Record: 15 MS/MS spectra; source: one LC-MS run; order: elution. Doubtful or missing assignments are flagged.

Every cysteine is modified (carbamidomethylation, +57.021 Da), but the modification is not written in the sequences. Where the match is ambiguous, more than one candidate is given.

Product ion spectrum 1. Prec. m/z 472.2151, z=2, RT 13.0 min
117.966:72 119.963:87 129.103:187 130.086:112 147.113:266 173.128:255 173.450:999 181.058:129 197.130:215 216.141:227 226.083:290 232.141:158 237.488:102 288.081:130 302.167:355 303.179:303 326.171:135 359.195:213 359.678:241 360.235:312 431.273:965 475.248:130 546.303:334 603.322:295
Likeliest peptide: no peptide assigned

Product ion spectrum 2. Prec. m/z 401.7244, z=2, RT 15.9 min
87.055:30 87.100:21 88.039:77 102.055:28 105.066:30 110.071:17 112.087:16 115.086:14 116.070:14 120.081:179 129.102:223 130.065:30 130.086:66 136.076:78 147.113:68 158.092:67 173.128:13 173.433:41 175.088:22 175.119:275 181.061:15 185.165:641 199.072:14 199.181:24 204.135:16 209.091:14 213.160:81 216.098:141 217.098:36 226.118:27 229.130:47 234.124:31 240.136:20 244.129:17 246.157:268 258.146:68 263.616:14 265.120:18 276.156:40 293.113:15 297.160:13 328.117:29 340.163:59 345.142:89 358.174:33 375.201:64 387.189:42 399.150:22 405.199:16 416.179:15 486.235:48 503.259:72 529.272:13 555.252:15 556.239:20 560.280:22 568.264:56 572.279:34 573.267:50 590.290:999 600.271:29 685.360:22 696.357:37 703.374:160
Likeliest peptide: VISQEAR (0.98)
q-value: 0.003 | Source protein: Tryptophan synthase beta chain (trpB, Q8RGH8) | Protein positions: 209-215
Interpreted peaks:
- y1, 175.12
- y2, 246.16
- y3, 375.20
- y4, 503.26
- y5, 590.29
- y6, 703.37
- b2, 213.16
- y1-NH3, 158.09
- y2-NH3, 229.13
- y3-NH3, 358.17
- y4-NH3, 486.24
- y5-H2O, 572.28
- y5-NH3, 573.27
- y6-H2O, 685.36
- a2, 185.17
- SQ internal, 216.10
- SQE internal, 345.14
- SQEA internal, 416.18
- immonium E, 102.06
- immonium R-NH3, 112.09

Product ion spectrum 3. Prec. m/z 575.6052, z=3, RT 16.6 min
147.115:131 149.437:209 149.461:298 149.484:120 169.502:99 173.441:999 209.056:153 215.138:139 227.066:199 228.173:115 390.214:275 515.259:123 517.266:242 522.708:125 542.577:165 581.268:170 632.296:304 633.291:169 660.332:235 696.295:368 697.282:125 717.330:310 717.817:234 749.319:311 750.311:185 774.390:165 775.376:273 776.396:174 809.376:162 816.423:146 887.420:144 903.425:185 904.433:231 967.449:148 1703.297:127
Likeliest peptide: VKDGDDKSAIDSAM[+15.9949]EK (0.90)
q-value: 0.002 | Source protein: Chaperone protein DnaK (dnaK, Q8RH05) | Protein positions: 546-561
Interpreted peaks:
- y1, 147.12
- y5, 581.27
- y6, 696.30
- y7, 809.38
- y9, 967.45
- y14++, 749.32
- b2, 228.17
- b10++, 515.26
- y5-CH4SO, 517.27
- y6-CH4SO, 632.30
- y8-CH4SO, 816.42
- y14-CH4SO++, 717.33

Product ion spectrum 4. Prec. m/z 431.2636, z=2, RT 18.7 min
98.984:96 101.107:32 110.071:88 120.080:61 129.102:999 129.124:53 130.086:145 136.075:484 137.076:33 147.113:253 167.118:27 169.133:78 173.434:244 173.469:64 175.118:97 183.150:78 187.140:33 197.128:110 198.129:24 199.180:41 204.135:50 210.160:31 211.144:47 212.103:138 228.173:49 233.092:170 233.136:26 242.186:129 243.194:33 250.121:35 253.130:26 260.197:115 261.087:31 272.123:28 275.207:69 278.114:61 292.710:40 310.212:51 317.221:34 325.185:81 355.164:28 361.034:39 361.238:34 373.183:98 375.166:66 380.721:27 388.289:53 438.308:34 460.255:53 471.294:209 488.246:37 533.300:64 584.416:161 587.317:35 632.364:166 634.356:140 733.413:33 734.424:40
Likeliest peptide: KVYPNIK (0.80)
Interpreted peaks:
- y1, 147.11
- y2, 260.20
- y4, 471.29
- y5, 634.36
- b2, 228.17
- y1-H2O, 129.10
- y1-NH3, 130.09
- y2-H2O, 242.19
- b2-H2O, 210.16
- b2-NH3, 211.14
- a1, 101.11
- PNI internal, 325.19
- YPN internal, 375.17
- immonium Y, 136.08

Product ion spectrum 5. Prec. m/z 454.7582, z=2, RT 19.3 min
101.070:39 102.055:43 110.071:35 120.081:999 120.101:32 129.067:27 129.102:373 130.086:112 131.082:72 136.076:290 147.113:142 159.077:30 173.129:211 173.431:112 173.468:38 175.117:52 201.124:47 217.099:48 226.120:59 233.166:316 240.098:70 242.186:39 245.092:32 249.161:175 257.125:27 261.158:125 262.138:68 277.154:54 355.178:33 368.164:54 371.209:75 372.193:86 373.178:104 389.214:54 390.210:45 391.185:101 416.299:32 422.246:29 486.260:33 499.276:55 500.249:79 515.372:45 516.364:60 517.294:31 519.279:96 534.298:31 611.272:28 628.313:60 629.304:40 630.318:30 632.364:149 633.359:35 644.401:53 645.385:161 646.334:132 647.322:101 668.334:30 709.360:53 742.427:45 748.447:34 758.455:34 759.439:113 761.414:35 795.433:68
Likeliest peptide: LYLKEDK (0.95)
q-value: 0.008 | Source protein: Glutathione hydrolase proenzyme (ggt, D5REB7) | Protein positions: 184-190
Interpreted peaks:
- y1, 147.11
- y2, 262.14
- y3, 391.19
- y4, 519.28
- y5, 632.36
- y6, 795.43
- b2, 277.15
- y1-H2O, 129.10
- y1-NH3, 130.09
- y3-H2O, 373.18
- y6-H2O++, 389.21
- a2, 249.16
- LKED internal, 486.26
- YLKE internal, 534.30
- immonium E, 102.06
- immonium Y, 136.08

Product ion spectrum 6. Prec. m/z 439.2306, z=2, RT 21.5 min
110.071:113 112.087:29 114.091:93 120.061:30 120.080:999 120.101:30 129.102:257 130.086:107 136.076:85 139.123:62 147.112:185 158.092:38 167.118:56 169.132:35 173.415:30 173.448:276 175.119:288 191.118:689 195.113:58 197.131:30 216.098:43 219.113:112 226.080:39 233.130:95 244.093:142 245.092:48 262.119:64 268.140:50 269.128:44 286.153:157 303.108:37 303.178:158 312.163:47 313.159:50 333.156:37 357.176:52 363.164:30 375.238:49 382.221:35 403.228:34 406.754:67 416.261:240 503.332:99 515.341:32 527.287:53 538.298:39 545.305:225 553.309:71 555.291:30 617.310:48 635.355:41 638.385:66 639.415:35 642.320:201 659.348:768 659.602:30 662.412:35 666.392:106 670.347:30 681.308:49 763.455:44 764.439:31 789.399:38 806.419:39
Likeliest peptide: AFNEIQR (0.99)
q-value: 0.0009 | Source protein: FAD:protein FMN transferase (HMPREF0397_1843, D5RF58) | Protein positions: 60-66
Interpreted peaks:
- y1, 175.12
- y2, 303.18
- y3, 416.26
- y4, 545.31
- y5, 659.35
- y6, 806.42
- b2, 219.11
- b3, 333.16
- y1-NH3, 158.09
- y2-NH3, 286.15
- y5-NH3, 642.32
- a2, 191.12
- NE-CO internal, 216.10
- NE-H2O internal, 226.08
- NE internal, 244.09
- FN internal, 262.12
- NEI internal, 357.18
- immonium R-NH3, 112.09
- immonium F, 120.08

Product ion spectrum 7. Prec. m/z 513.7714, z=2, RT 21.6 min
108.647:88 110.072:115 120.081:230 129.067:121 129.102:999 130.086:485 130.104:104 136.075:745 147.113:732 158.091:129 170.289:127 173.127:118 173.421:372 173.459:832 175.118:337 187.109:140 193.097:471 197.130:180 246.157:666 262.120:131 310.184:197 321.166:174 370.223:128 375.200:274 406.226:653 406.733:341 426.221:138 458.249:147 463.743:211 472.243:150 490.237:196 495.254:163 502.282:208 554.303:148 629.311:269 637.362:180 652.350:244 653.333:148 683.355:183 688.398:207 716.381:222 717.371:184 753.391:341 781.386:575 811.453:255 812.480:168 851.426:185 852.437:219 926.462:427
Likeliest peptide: [-17.0265]-QIGVRDEAR (0.30)
Interpreted peaks:
- y1, 175.12
- y2, 246.16
- y3, 375.20
- y8++, 458.25
- b6, 652.35
- b7, 781.39
- b8, 852.44
- y1-NH3, 158.09
- y5-NH3, 629.31
- a2, 197.13
- a7, 753.39

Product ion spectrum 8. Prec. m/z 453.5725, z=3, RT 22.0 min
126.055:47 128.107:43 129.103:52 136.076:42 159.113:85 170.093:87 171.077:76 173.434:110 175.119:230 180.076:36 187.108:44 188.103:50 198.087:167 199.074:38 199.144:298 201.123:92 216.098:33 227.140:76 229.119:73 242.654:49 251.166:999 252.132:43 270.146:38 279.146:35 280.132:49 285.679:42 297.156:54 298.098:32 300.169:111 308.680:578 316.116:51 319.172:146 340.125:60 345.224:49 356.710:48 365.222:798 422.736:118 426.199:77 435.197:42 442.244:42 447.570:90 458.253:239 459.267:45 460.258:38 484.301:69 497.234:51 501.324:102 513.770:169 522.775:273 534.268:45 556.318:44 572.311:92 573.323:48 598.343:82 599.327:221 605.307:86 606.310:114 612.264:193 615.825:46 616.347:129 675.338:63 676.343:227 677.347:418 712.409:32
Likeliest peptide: unidentified

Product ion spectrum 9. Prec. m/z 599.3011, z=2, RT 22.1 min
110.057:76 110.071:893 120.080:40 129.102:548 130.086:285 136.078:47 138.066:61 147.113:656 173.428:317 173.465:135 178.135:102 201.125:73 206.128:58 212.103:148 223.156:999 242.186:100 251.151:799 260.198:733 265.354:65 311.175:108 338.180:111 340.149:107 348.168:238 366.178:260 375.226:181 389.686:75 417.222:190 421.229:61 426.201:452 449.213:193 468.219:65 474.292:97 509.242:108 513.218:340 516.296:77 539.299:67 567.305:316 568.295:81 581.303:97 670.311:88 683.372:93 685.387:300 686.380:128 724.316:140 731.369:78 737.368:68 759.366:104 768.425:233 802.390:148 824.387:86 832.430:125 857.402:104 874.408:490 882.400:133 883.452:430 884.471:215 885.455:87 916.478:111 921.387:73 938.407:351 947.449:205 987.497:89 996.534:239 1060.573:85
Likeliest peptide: HLDM[+15.9949]PNVDLK (0.99)
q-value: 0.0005 | Source protein: Polysaccharide deacetylase (HMPREF0397_0556, D5RBH1) | Protein positions: 239-248
Interpreted peaks:
- y1, 147.11
- y2, 260.20
- y3, 375.23
- y4, 474.29
- y6, 685.39
- y7, 832.43
- y8, 947.45
- b2, 251.15
- b3, 366.18
- b4, 513.22
- b6, 724.32
- b8, 938.41
- y1-H2O, 129.10
- y1-NH3, 130.09
- y2-H2O, 242.19
- y7-CH4SO, 768.43
- y8-CH4SO, 883.45
- y9-CH4SO, 996.53
- b3-H2O, 348.17
- b4-CH4SO, 449.21
- b8-CH4SO, 874.41
- b8-NH3, 921.39
- b9-CH4SO, 987.50
- a2, 223.16
- a3, 338.18
- parent-CH4SO++, 567.31
- PN internal, 212.10
- PNV internal, 311.18
- PNVD internal, 426.20
- immonium H, 110.07

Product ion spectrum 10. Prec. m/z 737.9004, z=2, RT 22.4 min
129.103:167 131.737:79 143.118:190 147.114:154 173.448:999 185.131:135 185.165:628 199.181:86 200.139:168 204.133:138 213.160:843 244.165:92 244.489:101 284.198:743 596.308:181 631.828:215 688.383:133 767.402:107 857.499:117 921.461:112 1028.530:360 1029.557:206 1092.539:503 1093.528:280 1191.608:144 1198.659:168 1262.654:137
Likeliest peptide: VLAVGNEAKEM[+15.9949]LGK (0.90)
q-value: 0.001 | Source protein: Cell shape-determining protein MreB (ppx2, D5RB70) | Protein positions: 48-61
Interpreted peaks:
- y1, 147.11
- y2, 204.13
- y10, 1092.54
- y11, 1191.61
- y11++, 596.31
- y12, 1262.65
- y12++, 631.83
- b2, 213.16
- b3, 284.20
- y1-H2O, 129.10
- a2, 185.17
- LA internal, 185.13
- AK internal, 200.14

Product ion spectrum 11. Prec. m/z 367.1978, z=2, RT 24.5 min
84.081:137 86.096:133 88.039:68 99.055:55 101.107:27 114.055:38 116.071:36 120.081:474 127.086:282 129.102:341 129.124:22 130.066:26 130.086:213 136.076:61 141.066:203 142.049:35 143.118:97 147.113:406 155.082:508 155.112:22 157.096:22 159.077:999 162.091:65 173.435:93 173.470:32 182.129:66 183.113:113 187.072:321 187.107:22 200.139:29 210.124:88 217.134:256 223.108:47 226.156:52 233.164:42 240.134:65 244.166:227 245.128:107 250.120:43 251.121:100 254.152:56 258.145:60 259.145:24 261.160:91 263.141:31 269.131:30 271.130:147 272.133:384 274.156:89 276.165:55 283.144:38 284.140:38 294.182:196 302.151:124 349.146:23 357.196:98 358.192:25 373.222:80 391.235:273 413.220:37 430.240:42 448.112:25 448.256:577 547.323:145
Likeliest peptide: no reliable match

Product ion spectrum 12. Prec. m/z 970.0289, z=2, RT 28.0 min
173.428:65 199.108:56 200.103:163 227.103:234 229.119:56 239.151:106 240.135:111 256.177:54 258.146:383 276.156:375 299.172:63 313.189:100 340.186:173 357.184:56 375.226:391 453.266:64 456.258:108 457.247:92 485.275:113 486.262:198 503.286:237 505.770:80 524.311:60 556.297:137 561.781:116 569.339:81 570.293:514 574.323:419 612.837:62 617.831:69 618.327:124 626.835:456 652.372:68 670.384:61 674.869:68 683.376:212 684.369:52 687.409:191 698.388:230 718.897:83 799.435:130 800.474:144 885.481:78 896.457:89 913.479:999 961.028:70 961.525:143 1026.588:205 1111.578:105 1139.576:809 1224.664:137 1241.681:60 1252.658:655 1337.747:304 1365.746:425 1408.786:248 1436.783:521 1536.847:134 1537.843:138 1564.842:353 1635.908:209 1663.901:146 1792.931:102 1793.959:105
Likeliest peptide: VRAELETNPELLAQVEK (0.99)
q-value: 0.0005 | Source protein: Protein RecA (recA, D5RFS4) | Protein positions: 322-338
Interpreted peaks:
- y2, 276.16
- y3, 375.23
- y4, 503.29
- y5, 574.32
- y6, 687.41
- y9, 1026.59
- y11, 1241.68
- b2, 256.18
- b4, 456.26
- b5, 569.34
- b6, 698.39
- b7, 799.44
- b8, 913.48
- b8++, 457.25
- b9++, 505.77
- b10, 1139.58
- b10++, 570.29
- b11, 1252.66
- b11++, 626.84
- b12, 1365.75
- b12++, 683.38
- b13, 1436.78
- b13++, 718.90
- b14, 1564.84
- b15, 1663.90
- y2-H2O, 258.15
- y4-H2O, 485.28
- y4-NH3, 486.26
- y6-NH3, 670.38
- y11-NH3, 1224.66
- y11-NH3++, 612.84
- b2-NH3, 239.15
- b8-NH3, 896.46
- b10-NH3++, 561.78
- b11-H2O++, 617.83
- b11-NH3++, 618.33
- b12-NH3++, 674.87
- a8, 885.48
- a10, 1111.58
- a12, 1337.75
- a13, 1408.79
- a14, 1536.85
- a15, 1635.91
- parent-H2O++, 961.03
- parent-NH3++, 961.53
- PE-CO internal, 199.11
- AQ internal, 200.10
- PE internal, 227.10
- VE internal, 229.12
- AQV internal, 299.17
- LAQ internal, 313.19
- PEL internal, 340.19
- PELLA internal, 524.31
- PELLAQ internal, 652.37
- a14 isotope, 1537.84

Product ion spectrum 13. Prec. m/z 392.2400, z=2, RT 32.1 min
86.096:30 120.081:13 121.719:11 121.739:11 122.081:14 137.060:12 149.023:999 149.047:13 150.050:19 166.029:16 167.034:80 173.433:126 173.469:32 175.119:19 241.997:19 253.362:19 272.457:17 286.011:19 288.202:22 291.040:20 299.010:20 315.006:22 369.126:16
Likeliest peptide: no confident match

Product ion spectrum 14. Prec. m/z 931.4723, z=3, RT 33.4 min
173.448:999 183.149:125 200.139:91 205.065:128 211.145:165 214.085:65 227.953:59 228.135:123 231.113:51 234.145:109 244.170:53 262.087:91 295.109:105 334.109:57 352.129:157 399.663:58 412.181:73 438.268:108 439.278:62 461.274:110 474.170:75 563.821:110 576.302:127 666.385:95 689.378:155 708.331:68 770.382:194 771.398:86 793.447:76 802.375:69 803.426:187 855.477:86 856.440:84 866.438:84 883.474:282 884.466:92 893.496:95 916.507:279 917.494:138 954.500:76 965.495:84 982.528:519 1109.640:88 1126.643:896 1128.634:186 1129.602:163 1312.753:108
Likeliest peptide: KGENLNNLVFM[+15.9949]GM[+15.9949]GEPLLNIDNLSK (0.90)
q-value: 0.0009 | Source protein: Probable dual-specificity RNA methyltransferase RlmN (rlmN, Q8RFZ9) | Protein positions: 158-182
Interpreted peaks:
- y2, 234.15
- y4, 461.27
- y5, 576.30
- y6, 689.38
- y7, 803.43
- y8, 916.51
- y10, 1126.64
- y10++, 563.82
- b7, 770.38
- b8, 883.47
- b9, 982.53
- b10, 1129.60
- y10-NH3, 1109.64
- b4-NH3, 412.18
- b8-NH3, 866.44
- b9-NH3, 965.50
- PL-CO internal, 183.15
- NL-CO internal, 200.14
- M[+15.9949]G internal, 205.07
- PL internal, 211.15
- NL internal, 228.14
- GM[+15.9949]G internal, 262.09
- FM[+15.9949] internal, 295.11
- M[+15.9949]GE internal, 334.11
- PLLN internal, 438.27
- PLLNID internal, 666.39

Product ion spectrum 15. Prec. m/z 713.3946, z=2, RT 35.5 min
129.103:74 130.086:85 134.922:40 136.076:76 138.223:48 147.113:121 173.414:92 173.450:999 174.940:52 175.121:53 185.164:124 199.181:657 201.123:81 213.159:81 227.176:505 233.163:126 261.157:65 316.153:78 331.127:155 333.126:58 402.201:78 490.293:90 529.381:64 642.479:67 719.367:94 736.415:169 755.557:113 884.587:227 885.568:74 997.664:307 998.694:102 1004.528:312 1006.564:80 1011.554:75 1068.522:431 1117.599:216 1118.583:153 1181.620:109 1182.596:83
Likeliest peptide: not identified

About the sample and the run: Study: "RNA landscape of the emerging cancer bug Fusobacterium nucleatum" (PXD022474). The biological material was derived from Fusobacterium nucleatum subsp. nucleatum ATCC 23726. Recorded for this sample: strain: ATCC 23726. Enzyme used for proteolysis: trypsin. Which instrument and fragmentation? Orbitrap Fusion and HCD.